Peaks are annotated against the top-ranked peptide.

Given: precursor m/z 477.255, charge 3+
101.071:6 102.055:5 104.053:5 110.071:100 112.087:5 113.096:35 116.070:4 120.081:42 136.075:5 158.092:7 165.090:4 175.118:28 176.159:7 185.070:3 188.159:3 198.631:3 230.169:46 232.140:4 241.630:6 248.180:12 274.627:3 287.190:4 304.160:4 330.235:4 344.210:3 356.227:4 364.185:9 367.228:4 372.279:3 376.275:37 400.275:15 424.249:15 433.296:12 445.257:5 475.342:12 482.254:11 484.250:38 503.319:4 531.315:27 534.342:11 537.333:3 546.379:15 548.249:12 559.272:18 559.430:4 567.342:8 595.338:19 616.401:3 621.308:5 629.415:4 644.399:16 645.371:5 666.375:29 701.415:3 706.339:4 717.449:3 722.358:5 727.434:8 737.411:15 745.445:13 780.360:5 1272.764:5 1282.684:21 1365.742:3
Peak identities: 102.055 [immonium E]; 104.053 [immonium M]; 110.071 [immonium H]; 112.087 [immonium R-NH3]; 158.092 [y1-NH3]; 175.118 [y1]; 230.169 [whole tag]; 274.627 [y4(2+)]; 287.190 [b1]; 304.160 [y2]; 372.279 [a2]; 400.275 [b2]; 484.250 [y4-CH4SO]; 503.319 [a3]; 531.315 [b3]; 548.249 [y4]; 616.401 [a4]; 621.308 [y5-CH4SO]; 644.399 [b4]; 717.449 [a5]; 722.358 [y6-CH4SO]; 727.434 [b5-H2O]; 745.445 [b5]
Assignment: (+229.16)-GLMITHPM(+15.99)ER
Confidence: 99%
Modified residues: a TMT 6/10/11-plex tag on the N-terminus and oxidation on M8
Chemical formula: C58[13C]4H105N16[15N]O17S2
Monoisotopic mass: 1428.7420 Da
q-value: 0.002
Protein: Ras modification protein ERF4 (NEMVEDRAFT_v1g4557, A7SVB8)
Precursor neutral mass: 1428.743 Da

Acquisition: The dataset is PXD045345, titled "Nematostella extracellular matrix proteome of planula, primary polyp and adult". Species sampled: Nematostella vectensis. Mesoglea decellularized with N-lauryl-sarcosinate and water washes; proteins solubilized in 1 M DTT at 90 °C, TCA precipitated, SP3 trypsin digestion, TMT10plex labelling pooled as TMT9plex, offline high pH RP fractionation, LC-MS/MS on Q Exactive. The sample: material: decellularized mesoglea (extracellular matrix). Protease used: trypsin. Spectra were acquired on Q Exactive.